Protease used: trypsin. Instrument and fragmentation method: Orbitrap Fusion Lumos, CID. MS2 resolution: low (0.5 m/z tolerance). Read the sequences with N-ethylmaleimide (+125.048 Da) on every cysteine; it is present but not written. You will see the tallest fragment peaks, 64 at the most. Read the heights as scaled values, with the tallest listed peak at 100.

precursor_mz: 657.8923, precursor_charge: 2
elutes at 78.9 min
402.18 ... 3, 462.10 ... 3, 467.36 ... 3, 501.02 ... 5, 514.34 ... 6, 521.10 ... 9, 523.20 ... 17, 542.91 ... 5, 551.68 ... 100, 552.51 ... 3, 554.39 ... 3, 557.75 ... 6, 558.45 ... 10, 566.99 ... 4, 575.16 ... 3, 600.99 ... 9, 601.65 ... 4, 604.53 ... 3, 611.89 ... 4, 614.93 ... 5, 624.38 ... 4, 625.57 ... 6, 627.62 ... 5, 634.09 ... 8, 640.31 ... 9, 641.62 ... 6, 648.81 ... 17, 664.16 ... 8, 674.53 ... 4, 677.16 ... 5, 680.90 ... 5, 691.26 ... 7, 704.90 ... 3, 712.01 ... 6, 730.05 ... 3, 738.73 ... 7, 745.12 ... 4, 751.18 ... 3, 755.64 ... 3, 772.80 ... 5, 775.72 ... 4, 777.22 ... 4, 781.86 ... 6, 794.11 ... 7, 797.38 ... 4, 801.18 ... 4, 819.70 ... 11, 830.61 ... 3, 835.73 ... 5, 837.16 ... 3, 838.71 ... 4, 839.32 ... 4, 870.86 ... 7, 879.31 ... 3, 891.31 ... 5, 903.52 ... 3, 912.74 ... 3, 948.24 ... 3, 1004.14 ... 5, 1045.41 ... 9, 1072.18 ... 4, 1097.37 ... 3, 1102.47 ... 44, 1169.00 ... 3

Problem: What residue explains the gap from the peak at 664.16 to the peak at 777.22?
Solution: Observed difference: 113.06. Matching residue: leucine or isoleucine (L/I). Residue mass: 113.08.

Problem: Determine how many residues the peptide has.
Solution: Number of residues: 13.

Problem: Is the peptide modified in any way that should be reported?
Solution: No modification to report.

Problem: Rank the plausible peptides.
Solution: IVGPGNIYVALAK
Confidence: 0.99

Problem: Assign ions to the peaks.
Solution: [(402.18, "y4"), (501.02, "y5"), (664.16, "y6"), (777.22, "y7"), (891.31, "y8"), (1045.41, "y10"), (523.20, "y10++"), (1102.47, "y11"), (551.68, "y11++"), (600.99, "y12++"), (1097.37, "b11"), (521.10, "b6-NH3"), (634.09, "b7-NH3"), (648.81, "precursor-H2O++")]

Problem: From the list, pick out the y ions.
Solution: y4, y5, y6, y7, y8, y10, y11 and y12.

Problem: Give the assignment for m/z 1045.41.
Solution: m/z 1045.41 is due to y10, that is, the last 10 residues (PGNIYVALAK), charge 1+.

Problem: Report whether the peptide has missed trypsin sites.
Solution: No missed cleavages.

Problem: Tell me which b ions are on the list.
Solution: b11.